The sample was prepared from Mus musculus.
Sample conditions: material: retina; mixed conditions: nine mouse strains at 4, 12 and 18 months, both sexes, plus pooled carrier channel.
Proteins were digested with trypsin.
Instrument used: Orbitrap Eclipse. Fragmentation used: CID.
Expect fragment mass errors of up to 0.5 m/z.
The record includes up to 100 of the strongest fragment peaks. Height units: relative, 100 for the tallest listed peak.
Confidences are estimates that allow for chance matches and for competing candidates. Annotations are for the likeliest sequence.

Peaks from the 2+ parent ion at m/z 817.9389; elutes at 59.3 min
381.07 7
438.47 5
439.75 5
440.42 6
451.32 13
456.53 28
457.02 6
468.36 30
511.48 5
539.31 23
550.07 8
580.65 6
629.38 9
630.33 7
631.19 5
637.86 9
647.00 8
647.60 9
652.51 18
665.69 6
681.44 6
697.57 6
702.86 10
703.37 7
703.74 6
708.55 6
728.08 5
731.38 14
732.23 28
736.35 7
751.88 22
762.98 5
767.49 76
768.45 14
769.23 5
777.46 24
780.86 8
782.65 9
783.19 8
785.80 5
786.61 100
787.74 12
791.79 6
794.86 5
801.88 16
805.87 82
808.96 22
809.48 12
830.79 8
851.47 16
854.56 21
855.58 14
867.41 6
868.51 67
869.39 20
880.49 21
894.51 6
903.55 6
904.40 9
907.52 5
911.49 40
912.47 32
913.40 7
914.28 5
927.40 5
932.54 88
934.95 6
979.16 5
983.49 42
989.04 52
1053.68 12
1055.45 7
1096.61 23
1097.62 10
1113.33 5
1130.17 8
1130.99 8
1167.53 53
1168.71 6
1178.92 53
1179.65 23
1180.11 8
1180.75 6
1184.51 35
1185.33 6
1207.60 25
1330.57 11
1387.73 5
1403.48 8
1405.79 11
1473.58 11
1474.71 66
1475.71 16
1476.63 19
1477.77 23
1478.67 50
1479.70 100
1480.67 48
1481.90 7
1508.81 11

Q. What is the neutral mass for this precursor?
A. 1633.863 Da, where the mass equals 2 times (m/z − 1.00728).

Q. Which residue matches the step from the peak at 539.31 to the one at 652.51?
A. Here the gap is 113.20, a match for leucine or isoleucine (L/I) with its residue mass of 113.08.

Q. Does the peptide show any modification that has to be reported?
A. Yes. To report: a TMTpro tag on the N-terminus, carbamidomethylation on C5 and a TMTpro tag on K8.

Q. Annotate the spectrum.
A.
| m/z | ion |
|---|---|
| 451.32 | y_1 +K(tmtpro) |
| 708.55 | y_3 +QE |
| 868.51 | y_4 +C(cam) |
| 983.49 | y_5 +D |
| 1096.61 | y_6 +L |
| 1167.53 | y_7 +A |
| 468.36 | b_1 +(tmtpro)-Y |
| 539.31 | b_2 +A |
| 652.51 | b_3 +L |
| 767.49 | b_4 +D |
| 927.40 | b_5 +C(cam) |
| 1055.45 | b_6 +Q |
| 1184.51 | b_7 +E |
| 851.47 | y_4-NH3 |
| 440.42 | a_1 |
| 511.48 | a_2 |
| 808.96 | prec-H2O²⁺ |
| 768.45 | b_4 M+1 |
| 869.39 | y_4 M+1 |
| 1097.62 | y_6 M+1 |
| 1168.71 | y_7 M+1 |
| 1185.33 | b_7 M+1 |

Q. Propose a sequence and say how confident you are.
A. (tmtpro)-YALDC(cam)QEK(tmtpro)
Confidence in the match: high

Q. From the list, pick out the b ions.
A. b1, b2, b3, b4, b5, b6 and b7.